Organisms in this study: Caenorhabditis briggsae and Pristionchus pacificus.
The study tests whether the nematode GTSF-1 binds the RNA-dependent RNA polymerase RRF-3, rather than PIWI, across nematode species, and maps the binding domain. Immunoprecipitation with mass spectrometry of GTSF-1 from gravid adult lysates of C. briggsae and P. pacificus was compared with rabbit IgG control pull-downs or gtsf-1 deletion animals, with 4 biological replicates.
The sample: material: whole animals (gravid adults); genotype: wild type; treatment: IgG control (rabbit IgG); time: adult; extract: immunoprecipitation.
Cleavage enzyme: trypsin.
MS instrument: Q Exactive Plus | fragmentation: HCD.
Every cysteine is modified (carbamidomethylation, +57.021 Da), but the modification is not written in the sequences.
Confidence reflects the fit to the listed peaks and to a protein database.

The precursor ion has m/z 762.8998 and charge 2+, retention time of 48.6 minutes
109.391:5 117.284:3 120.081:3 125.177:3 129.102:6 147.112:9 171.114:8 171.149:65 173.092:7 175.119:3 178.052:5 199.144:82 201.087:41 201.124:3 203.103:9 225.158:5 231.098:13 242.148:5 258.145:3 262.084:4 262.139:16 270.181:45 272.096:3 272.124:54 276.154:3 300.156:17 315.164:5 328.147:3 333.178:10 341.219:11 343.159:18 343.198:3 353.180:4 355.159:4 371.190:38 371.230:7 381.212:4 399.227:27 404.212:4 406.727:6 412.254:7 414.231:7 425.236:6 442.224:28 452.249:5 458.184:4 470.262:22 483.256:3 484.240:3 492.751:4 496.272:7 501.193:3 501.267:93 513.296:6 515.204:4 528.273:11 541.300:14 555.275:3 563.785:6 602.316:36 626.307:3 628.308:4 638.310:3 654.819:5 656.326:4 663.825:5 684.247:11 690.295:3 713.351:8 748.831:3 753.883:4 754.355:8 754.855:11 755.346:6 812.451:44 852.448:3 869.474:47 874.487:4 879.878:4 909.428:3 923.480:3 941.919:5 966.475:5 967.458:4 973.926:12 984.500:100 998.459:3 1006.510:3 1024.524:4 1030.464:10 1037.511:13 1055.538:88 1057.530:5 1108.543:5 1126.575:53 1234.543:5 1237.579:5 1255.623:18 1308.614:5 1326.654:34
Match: VVAEAAN(deam)GPITPAADK
Conf.: very high
Elemental formula: C66H109N17O24; Monoisotopic mass: 1523.7831 Da; Intensity explained: 79%; Taxon: Pristionchus pacificus; Residues the ladder does not order: P9-I10
What each peak is: 129.102 = y1-H2O | 147.112 = y1 | 171.114 = internal VA | 171.149 = a2 | 173.092 = internal AE-CO | 199.144 = b2 | 201.087 = internal AE | 262.139 = y2 | 270.181 = b3 | 272.124 = internal AEA | 300.156 = internal VAE | 315.164 = y3-H2O | 333.178 = y3 | 343.159 = internal AEAA | 355.159 = internal PAAD | 371.190 = internal VAEA | 371.230 = a4 | 381.212 = b4-H2O | 399.227 = b4 | 404.212 = y4 | 406.727 = y8++ | 452.249 = b5-H2O | 470.262 = b5 | 483.256 = y5-H2O | 484.240 = y5-NH3 | 492.751 = y10++ | 501.267 = y5 | 528.273 = y11++ | 541.300 = b6 | 555.275 = y12-NH3++ | 563.785 = y12++ | 602.316 = y6 | 628.308 = y13++ | 638.310 = b7-H2O | 654.819 = y14-H2O++ | 656.326 = b7 | 663.825 = y14++ | 713.351 = b8 | 753.883 = precursor-H2O++ | 812.451 = y8 | 852.448 = y9-NH3 | 869.474 = y9 | 923.480 = b10 | 984.500 = y10 | 1006.510 = b11-H2O | 1024.524 = b11 | 1055.538 = y11 | 1126.575 = y12 | 1255.623 = y13 | 1326.654 = y14